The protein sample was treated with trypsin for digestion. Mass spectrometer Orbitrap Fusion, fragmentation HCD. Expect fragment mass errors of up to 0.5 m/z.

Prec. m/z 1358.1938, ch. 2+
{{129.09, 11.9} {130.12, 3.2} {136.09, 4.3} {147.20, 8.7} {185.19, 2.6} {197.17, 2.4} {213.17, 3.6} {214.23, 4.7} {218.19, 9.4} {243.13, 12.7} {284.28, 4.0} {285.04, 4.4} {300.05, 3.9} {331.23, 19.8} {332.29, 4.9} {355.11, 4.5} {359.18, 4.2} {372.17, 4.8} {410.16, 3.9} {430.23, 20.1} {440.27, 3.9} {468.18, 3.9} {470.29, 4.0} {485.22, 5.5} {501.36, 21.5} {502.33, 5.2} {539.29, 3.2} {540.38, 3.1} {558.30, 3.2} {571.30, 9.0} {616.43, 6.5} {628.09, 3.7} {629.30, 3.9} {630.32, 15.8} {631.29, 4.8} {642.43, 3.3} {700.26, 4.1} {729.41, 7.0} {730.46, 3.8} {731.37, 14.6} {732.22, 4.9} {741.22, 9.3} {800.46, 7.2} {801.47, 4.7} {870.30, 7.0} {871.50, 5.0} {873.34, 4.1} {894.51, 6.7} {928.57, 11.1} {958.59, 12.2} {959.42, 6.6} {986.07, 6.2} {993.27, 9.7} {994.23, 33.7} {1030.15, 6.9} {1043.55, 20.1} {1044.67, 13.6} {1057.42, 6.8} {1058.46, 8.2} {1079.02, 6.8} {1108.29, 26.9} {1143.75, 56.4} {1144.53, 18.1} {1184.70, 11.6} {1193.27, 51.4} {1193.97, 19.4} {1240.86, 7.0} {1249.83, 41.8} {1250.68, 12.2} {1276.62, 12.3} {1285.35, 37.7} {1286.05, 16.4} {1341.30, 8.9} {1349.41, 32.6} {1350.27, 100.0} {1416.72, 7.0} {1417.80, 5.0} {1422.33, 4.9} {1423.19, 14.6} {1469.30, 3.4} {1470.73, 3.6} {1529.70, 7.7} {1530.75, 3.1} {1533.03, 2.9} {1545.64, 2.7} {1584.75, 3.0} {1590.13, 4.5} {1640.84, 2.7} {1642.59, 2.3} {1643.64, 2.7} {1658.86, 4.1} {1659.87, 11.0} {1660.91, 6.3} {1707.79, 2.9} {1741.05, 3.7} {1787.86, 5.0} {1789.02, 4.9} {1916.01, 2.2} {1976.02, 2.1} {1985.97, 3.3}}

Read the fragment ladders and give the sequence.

The precursor appears at m/z 1358.1938 with charge 2+; its neutral mass is 2714.373 Da.

The y ladder begins at 19.018 (water plus a proton) and is read from the C-terminus:
y1 147.20: +128.18 = K/Q
y2 218.19: +70.99 = A
y3 331.23: +113.04 = L/I
y4 430.23: +99.00 = V
y5 501.36: +71.13 = A
y6 630.32: +128.96 = E
y7 729.41: +99.09 = V
y8 800.46: +71.05 = A
y9 928.57: +128.11 = K/Q
MH+ - last y ion: 1786.81 = residues left unassigned

With a proton (1.007) as the starting point, the b ladder from the N-terminus reads:
b2 243.13: +242.12 = a gap, perhaps E + L/I, or K/Q + N
b3 372.17: +129.04 = E
b4 485.22: +113.05 = L/I
b5 616.43: +131.21 = M
b6 731.37: +114.94 = D
b? 1416.72: +685.35 = residues left unassigned
b? 1529.70: +112.98 = L/I
b? 1658.86: +129.16 = E
b? 1787.86: +129.00 = E
b? 1916.01: +128.15 = K/Q

From these steps alone: {242.12}ELMD{685.35}LEE(K/Q)AVEAVLA(K/Q). I and L are not distinguished.

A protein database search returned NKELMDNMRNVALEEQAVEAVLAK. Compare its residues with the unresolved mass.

242.12 Da is NK, whose residues add up to 242.138.
685.35 Da is NMRNVA, whose residues add up to 685.333.
Calculated mass 2714.373 Da; observed 2714.373 Da.

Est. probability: 99%
Interpreted peaks: 147.20 y1 | 218.19 y2 | 331.23 y3 | 430.23 y4 | 501.36 y5 | 630.32 y6 | 729.41 y7 | 800.46 y8 | 928.57 y9 | 993.27 y18^2+ | 243.13 b2 | 372.17 b3 | 485.22 b4 | 616.43 b5 | 731.37 b6 | 1416.72 b12 | 1529.70 b13 | 1658.86 b14 | 1787.86 b15 | 1916.01 b16 | 994.23 b17^2+ | 1043.55 b18^2+ | 1108.29 b19^2+ | 1143.75 b20^2+ | 1193.27 b21^2+ | 1249.83 b22^2+ | 1285.35 b23^2+ | 129.09 y1-18 | 355.11 b3-17 | 468.18 b4-17 | 1640.84 b14-18 | 958.59 b16^2+ or b8-18 | 1349.41 p-18^2+ | 502.33 y5 isotope | 631.29 y6 isotope | 730.46 y7 isotope | 732.22 b6 isotope | 801.47 y8 isotope | 1417.80 b12 isotope | 1530.75 b13 isotope | 1789.02 b15 isotope